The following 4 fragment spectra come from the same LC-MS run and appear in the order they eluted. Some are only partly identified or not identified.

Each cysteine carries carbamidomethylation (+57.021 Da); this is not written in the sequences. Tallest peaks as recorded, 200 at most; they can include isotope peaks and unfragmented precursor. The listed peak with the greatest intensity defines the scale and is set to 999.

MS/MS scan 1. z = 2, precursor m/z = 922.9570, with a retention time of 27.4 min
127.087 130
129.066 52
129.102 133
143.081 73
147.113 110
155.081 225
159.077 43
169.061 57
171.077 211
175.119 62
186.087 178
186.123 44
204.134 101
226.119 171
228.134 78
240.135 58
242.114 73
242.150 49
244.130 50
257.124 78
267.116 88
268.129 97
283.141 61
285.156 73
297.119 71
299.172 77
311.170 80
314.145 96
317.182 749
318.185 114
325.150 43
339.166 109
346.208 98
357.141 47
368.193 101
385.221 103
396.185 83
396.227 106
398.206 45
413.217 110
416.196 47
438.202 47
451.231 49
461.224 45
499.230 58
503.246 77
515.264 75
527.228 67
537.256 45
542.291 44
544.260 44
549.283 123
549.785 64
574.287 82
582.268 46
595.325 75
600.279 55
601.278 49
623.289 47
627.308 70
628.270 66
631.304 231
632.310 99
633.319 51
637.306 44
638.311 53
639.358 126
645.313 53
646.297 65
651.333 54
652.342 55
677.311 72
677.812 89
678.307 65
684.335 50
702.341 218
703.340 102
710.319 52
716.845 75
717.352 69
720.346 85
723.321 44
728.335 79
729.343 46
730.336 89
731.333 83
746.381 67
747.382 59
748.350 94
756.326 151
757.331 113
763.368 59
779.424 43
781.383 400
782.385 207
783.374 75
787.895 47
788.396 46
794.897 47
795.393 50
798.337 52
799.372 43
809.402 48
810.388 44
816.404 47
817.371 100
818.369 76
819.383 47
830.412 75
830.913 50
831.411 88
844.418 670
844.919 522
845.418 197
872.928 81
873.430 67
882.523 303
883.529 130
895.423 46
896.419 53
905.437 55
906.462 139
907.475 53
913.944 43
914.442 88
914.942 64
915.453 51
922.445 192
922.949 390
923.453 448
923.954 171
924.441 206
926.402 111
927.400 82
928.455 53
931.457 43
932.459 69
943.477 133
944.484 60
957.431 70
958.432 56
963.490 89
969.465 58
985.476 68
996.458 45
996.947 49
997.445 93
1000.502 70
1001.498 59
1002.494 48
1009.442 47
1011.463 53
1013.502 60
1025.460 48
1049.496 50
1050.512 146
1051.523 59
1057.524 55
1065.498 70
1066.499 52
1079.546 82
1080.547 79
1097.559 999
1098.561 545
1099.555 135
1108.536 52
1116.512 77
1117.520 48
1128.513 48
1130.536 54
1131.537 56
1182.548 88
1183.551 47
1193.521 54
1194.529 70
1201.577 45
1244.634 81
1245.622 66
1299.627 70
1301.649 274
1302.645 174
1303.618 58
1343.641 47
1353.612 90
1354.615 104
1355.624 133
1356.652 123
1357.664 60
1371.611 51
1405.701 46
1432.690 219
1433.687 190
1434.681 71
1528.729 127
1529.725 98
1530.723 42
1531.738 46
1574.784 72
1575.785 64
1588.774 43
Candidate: GQAGVMGFPGP(+15.99)KGAAGEP(+15.99)GK, probability 0.35
Peak annotations:
- 129.102: y1-H2O
- 147.113: y1
- 169.061: b2-NH3
- 186.087: b2
- 186.123: y2-H2O
- 204.134: y2
- 228.134: internal-AGV
- 257.124: b3
- 268.129: internal-PGP(+15.99)
- 297.119: b4-NH3
- 299.172: y3-H2O
- 314.145: b4
- 317.182: y3
- 318.185: y3 iso1
- 357.141: internal-GEP(+15.99)G
- 385.221: a5
- 396.185: b5-NH3
- 396.227: internal-PGP(+15.99)K
- 413.217: b5
- 503.246: y5
- 527.228: b6-NH3
- 544.260: b6
- 549.283: y12++
- 549.785: y12++ iso1
- 574.287: y6
- 627.308: y7-H2O
- 651.333: y14++
- 684.335: y8-H2O
- 702.341: y8
- 703.340: y8 iso1
- 716.845: y15++
- 717.352: y15++ iso1
- 720.346: a8
- 730.336: b8-H2O
- 731.333: b8-H2O iso1
- 748.350: b8
- 794.897: y17++
- 795.393: y17++ iso1
- 830.412: y18++
- 830.913: y18++ iso1
- 831.411: y18++ iso2
- 913.944: prec-H2O++
- 914.442: prec-NH3++
- 914.942: prec-NH3++ iso1
- 922.949: prec++
- 923.453: prec++ iso1
- 923.954: prec++ iso2
- 943.477: y10
- 944.484: y10 iso1
- 1000.502: y11
- 1001.498: y11 iso1
- 1002.494: y11 iso2
- 1079.546: y12-H2O
- 1080.547: y12-H2O iso1
- 1097.559: y12
- 1098.561: y12 iso1
- 1099.555: y12 iso2
- 1244.634: y13
- 1301.649: y14
- 1302.645: y14 iso1
- 1432.690: y15
- 1433.687: y15 iso1
- 1434.681: y15 iso2
- 1528.729: b17
- 1529.725: b17 iso1
- 1530.723: b17 iso2
- 1531.738: b17 iso3
- 1588.774: y17

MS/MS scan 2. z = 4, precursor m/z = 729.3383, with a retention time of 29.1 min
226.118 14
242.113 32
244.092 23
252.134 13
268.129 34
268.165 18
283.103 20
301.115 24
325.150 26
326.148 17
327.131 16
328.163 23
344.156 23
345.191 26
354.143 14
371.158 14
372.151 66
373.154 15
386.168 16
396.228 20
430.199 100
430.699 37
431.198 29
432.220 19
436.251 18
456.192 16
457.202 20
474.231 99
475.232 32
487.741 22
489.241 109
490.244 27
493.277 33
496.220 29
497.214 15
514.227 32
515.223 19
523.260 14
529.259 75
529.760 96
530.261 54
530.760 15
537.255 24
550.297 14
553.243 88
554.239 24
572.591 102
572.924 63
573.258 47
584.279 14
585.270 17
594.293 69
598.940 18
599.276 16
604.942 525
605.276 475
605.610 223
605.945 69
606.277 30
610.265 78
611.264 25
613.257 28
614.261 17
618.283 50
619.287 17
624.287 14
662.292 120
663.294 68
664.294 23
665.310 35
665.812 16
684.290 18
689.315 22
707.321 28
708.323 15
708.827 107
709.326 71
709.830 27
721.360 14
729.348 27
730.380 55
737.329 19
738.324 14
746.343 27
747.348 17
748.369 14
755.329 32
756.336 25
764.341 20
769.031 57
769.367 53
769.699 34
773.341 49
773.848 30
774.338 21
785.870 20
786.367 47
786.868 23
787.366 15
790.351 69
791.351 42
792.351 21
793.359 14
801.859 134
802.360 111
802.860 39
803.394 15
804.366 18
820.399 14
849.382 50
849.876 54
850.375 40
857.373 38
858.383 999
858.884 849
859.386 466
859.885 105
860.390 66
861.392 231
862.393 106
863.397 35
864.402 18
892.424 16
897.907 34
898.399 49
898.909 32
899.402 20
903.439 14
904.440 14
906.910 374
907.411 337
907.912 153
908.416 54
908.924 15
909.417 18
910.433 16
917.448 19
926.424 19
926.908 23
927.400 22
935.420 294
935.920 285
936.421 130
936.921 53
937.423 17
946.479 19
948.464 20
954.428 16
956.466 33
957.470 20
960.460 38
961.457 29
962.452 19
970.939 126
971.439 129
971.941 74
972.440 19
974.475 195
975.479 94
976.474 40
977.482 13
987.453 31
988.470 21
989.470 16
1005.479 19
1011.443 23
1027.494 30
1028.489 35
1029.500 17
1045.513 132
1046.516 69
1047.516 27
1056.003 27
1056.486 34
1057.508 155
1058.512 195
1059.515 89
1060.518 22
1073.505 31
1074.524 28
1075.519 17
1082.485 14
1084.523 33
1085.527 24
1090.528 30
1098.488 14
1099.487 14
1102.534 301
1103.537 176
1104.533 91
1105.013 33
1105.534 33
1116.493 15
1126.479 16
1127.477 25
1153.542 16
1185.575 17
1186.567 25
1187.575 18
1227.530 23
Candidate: GPP(+15.99)GPMGPPGLAGPP(+15.99)GESGREGAP(+15.99)GAEGSP(+15.99)GR, probability 0.70
Peak annotations:
- 226.118: internal-AGP
- 242.113: internal-GAP(+15.99)
- 252.134: internal-GPP
- 268.129: b3
- 268.165: internal-PGL
- 325.150: b4
- 328.163: y3-NH3
- 345.191: y3
- 371.158: internal-EGAP(+15.99)
- 430.199: y9++
- 430.699: y9++ iso1
- 431.198: y9++ iso2
- 432.220: y4
- 456.192: internal-P(+15.99)GPMG
- 457.202: y10-NH3++
- 489.241: y5
- 490.244: y5 iso1
- 493.277: internal-PPGLAG
- 496.220: internal-PP(+15.99)GPM
- 553.243: b6
- 572.591: y18+++
- 572.924: y18+++ iso1
- 573.258: y18+++ iso2
- 604.942: y19+++
- 605.276: y19+++ iso1
- 605.610: y19+++ iso2
- 605.945: y19+++ iso3
- 610.265: b7
- 611.264: b7 iso1
- 618.283: y6
- 619.287: y6 iso1
- 665.310: y14++
- 665.812: y14++ iso1
- 689.315: y7
- 707.321: b8
- 708.323: b8 iso1
- 708.827: y15++
- 709.326: y15++ iso1
- 709.830: y15++ iso2
- 746.343: y8
- 747.348: y8 iso1
- 764.341: y16-H2O++
- 769.031: y25+++
- 769.367: y25+++ iso1
- 769.699: y25+++ iso2
- 773.341: y16++
- 773.848: y16++ iso1
- 786.367: b9-H2O
- 787.366: b9-H2O iso1
- 801.859: y17++
- 802.360: y17++ iso1
- 802.860: y17++ iso2
- 804.366: b9
- 849.382: y18-H2O++
- 858.383: y18++
- 858.884: y18++ iso1
- 859.386: y18++ iso2
- 859.885: y18++ iso3
- 861.392: b10
- 862.393: b10 iso1
- 863.397: b10 iso2
- 864.402: b10 iso3
- 897.907: y19-H2O++
- 898.399: y19-NH3++
- 898.909: y19-NH3++ iso1
- 906.910: y19++
- 907.411: y19++ iso1
- 907.912: y19++ iso2
- 908.416: y19++ iso3
- 926.908: y20-NH3++
- 935.420: y20++
- 935.920: y20++ iso1
- 936.421: y20++ iso2
- 936.921: y20++ iso3
- 946.479: a11
- 956.466: b11-H2O
- 957.470: b11-H2O iso1
- 970.939: y21++
- 971.439: y21++ iso1
- 971.941: y21++ iso2
- 972.440: y21++ iso3
- 974.475: b11
- 975.479: b11 iso1
- 976.474: b11 iso2
- 977.482: b11 iso3
- 987.453: y11
- 1028.489: b23++
- 1045.513: b12
- 1046.516: b12 iso1
- 1047.516: b12 iso2
- 1084.523: b13-H2O
- 1085.527: b13-H2O iso1
- 1098.488: y12-H2O
- 1099.487: y12-H2O iso1
- 1102.534: b13
- 1103.537: b13 iso1
- 1104.533: b13 iso2
- 1105.013: b25-NH3++
- 1105.534: b13 iso3
- 1116.493: y12

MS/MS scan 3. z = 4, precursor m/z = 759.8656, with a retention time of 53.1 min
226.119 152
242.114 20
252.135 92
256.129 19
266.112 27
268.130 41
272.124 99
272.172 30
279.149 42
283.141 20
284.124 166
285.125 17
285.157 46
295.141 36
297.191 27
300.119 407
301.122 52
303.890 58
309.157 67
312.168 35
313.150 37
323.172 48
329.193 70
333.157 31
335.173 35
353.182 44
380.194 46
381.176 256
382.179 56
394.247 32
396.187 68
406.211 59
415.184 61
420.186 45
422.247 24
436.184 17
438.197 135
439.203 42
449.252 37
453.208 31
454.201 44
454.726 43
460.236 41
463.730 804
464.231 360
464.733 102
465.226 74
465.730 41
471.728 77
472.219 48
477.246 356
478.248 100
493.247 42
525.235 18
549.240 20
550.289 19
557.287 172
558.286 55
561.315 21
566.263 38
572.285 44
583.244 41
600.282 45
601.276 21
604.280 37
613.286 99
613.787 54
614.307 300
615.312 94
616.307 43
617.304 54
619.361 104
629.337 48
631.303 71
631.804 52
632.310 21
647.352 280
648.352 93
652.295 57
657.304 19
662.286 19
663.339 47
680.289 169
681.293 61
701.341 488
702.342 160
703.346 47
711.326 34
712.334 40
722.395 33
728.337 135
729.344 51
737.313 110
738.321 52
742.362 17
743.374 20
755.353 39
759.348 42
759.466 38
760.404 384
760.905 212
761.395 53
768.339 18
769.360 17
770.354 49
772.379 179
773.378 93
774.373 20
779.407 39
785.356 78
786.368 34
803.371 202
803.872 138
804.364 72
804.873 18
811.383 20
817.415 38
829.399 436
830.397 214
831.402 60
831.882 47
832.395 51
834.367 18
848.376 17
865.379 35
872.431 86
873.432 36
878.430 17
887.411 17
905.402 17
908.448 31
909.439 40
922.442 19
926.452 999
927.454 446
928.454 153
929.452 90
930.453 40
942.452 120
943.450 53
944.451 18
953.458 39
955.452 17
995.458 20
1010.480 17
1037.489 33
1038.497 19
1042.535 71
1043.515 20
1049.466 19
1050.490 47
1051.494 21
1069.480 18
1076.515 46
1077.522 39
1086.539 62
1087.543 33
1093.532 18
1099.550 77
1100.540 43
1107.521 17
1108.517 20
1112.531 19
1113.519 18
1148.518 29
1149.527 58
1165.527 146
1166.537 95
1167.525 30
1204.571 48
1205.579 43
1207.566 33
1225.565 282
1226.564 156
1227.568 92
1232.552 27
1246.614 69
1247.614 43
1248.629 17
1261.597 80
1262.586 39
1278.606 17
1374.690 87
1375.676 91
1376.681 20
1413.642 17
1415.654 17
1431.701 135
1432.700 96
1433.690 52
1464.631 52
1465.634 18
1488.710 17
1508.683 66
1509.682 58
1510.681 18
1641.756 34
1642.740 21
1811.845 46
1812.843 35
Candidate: GLPGPPGAP(+15.99)GPQGFQGPPGEP(+15.99)GEPGASGPMGPR, probability 0.65; else GLP(+15.99)GPPGAPGPQGFQGPPGEP(+15.99)GEPGASGPMGPR, probability 0.05
Same sequence; the site is what is uncertain.
Peak annotations for the first candidate:
- 226.119: internal-PQ
- 242.114: internal-GAP(+15.99)
- 252.135: internal-PGP
- 266.112: internal-PGE-H2O
- 268.130: internal-P(+15.99)GP
- 272.172: y2
- 279.149: y5++
- 283.141: internal-GPQ
- 284.124: internal-PGE
- 285.125: internal-PGE iso1
- 300.119: internal-GEP(+15.99)
- 301.122: internal-GEP(+15.99) iso1
- 309.157: internal-GPPG
- 312.168: y3-NH3
- 313.150: internal-PGAS
- 323.172: internal-PPGA
- 329.193: y3
- 333.157: internal-QGF
- 380.194: internal-QGPP
- 381.176: internal-PPGE
- 382.179: internal-PPGE iso1
- 396.187: internal-P(+15.99)GPQ
- 406.211: internal-PGPPG
- 453.208: internal-P(+15.99)GPQG
- 454.726: y10-H2O++
- 460.236: y4
- 463.730: y10++
- 464.231: y10++ iso1
- 464.733: y10++ iso2
- 477.246: internal-PGPPGA
- 478.248: internal-PGPPGA iso1
- 525.235: internal-P(+15.99)GEPGA
- 557.287: y5
- 558.286: y5 iso1
- 600.282: internal-P(+15.99)GPQGF
- 604.280: y13-H2O++
- 613.286: y13++
- 613.787: y13++ iso1
- 614.307: y6
- 615.312: y6 iso1
- 619.361: a8
- 629.337: b8-H2O
- 647.352: b8
- 648.352: b8 iso1
- 701.341: y7
- 702.342: y7 iso1
- 703.346: y7 iso2
- 772.379: y8
- 773.378: y8 iso1
- 803.371: y17++
- 803.872: y17++ iso1
- 811.383: y9-H2O
- 817.415: b10
- 829.399: y9
- 830.397: y9 iso1
- 831.402: y9 iso2
- 831.882: y18++
- 908.448: y10-H2O
- 926.452: y10
- 927.454: y10 iso1
- 928.454: y10 iso2
- 929.452: y10 iso3
- 1037.489: y11-H2O
- 1038.497: y11-H2O iso1
- 1042.535: b12
- 1099.550: b13
- 1225.565: y13
- 1226.564: y13 iso1
- 1227.568: y13 iso2
- 1246.614: b14
- 1247.614: b14 iso1
- 1374.690: b15
- 1431.701: b16
- 1432.700: b16 iso1
- 1508.683: y16
- 1509.682: y16 iso1
- 1510.681: y16 iso2

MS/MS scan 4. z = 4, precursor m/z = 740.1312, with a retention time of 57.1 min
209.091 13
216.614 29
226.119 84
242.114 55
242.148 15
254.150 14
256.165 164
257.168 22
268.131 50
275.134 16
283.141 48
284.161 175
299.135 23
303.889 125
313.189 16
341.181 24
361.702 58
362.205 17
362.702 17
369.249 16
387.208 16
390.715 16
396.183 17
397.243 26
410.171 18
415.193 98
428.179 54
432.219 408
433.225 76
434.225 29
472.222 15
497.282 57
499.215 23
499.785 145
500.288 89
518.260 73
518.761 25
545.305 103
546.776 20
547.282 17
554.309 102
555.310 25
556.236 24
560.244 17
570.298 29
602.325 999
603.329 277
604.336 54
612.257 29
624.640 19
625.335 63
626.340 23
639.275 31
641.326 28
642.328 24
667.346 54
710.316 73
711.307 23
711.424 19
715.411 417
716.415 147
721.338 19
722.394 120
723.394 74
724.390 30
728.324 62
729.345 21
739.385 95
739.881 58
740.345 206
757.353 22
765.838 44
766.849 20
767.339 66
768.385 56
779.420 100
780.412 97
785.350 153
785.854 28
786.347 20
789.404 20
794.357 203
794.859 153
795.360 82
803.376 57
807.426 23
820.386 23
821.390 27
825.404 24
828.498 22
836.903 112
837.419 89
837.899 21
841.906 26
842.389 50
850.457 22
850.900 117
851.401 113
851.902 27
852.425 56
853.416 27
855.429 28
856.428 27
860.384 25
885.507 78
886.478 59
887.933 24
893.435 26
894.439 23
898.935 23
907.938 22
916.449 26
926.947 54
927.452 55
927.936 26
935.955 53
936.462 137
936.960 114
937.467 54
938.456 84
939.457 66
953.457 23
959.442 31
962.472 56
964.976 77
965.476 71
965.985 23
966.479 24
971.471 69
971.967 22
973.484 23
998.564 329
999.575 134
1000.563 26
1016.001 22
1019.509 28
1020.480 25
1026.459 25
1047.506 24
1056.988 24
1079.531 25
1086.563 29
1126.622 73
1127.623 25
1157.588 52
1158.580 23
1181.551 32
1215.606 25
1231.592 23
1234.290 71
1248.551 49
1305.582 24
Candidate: GPSGEAGTAGPP(+15.99)GTP(+15.99)GPQGLLGAP(+15.99)GILGLP(+15.99)GSR, probability 0.35
Peak annotations:
- 216.614: y4++
- 226.119: internal-PQ
- 242.114: b3
- 242.148: internal-LGA
- 268.131: internal-GPP(+15.99)
- 283.141: internal-GPQ
- 284.161: internal-P(+15.99)GI
- 299.135: b4
- 341.181: internal-GLP(+15.99)G
- 397.243: internal-P(+15.99)GIL
- 410.171: b5-H2O
- 415.193: y4-NH3
- 428.179: b5
- 432.219: y4
- 433.225: y4 iso1
- 434.225: y4 iso2
- 499.215: b6
- 499.785: y10++
- 500.288: y10++ iso1
- 545.305: y5
- 556.236: b7
- 602.325: y6
- 603.329: y6 iso1
- 604.336: y6 iso2
- 639.275: b8-H2O
- 710.316: b9-H2O
- 715.411: y7
- 716.415: y7 iso1
- 728.324: b9
- 757.353: a10
- 767.339: b10-H2O
- 785.350: b10
- 786.347: b10 iso1
- 828.498: y8
- 998.564: y10
- 999.575: y10 iso1
- 1126.622: y12
- 1127.623: y12 iso1
- 1248.551: b15-H2O
- 1305.582: b16-H2O

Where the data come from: The sample was sourced from Homo sapiens. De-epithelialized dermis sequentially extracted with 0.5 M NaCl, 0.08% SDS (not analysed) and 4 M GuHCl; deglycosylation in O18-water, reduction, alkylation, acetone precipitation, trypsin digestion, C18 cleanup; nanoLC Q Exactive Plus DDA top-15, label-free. Sample details: material: dermis (de-epithelialized skin); extract: 4 M guanidine hydrochloride (integral ECM fraction). enzyme=trypsin.